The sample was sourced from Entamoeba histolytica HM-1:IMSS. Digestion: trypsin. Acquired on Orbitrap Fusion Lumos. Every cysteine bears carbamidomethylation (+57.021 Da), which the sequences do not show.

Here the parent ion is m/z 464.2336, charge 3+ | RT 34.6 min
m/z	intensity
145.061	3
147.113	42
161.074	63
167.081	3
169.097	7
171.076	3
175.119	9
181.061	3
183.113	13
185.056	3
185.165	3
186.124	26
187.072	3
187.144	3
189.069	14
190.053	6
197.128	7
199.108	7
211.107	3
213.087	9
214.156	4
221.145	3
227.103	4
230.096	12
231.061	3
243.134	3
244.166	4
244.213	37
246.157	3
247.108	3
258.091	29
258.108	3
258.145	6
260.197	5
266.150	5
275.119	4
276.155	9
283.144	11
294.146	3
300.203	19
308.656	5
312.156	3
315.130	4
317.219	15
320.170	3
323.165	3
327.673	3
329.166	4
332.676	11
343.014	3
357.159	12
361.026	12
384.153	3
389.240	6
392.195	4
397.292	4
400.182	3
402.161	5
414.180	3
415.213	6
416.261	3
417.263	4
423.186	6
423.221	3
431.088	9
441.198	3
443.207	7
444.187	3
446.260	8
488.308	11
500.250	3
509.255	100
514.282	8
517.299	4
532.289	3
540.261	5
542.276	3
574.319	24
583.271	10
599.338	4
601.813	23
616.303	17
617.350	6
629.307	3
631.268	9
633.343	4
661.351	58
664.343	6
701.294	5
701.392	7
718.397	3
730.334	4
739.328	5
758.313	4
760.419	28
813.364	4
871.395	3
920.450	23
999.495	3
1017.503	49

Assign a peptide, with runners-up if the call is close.
* GMGKPCVSGAEGIK 0.99

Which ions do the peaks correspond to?
| m/z | ion |
|---|---|
| 509.255 | y10²⁺ |
| 161.074 | a2 |
| 661.351 | y7 |
| 1017.503 | y10 |
| 147.113 | y1 |
| 258.091 | PC internal |
| 760.419 | y8 |
| 186.124 | GK internal |
| 574.319 | y6 |
| 920.450 | y9 |
| 601.813 | y12²⁺ |
| 317.219 | y3 |
| 189.069 | b2 |
| 230.096 | PC-CO internal |
| 357.159 | b4-NH3 |
| 631.268 | b6 |
| 446.260 | y4 |
| 443.207 | GKPC internal |
| 260.197 | y2 |
| 730.334 | b7 |
| 517.299 | y5 |
| 315.130 | GAEG internal |
| 999.495 | y10-H2O |
| 145.061 | SG internal |
| 444.187 | PCVS internal |
| 500.250 | y10-H2O²⁺ |
| 187.072 | EG internal |
| 258.108 | GAE internal |
| 400.182 | b8-H2O²⁺ |

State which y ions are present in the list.
y1, y2, y3, y4, y5, y6, y7, y8, y9, y10 and y12.

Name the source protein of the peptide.
Pyruvate, phosphate dikinase (PPDK, P37213), residues 461 to 474.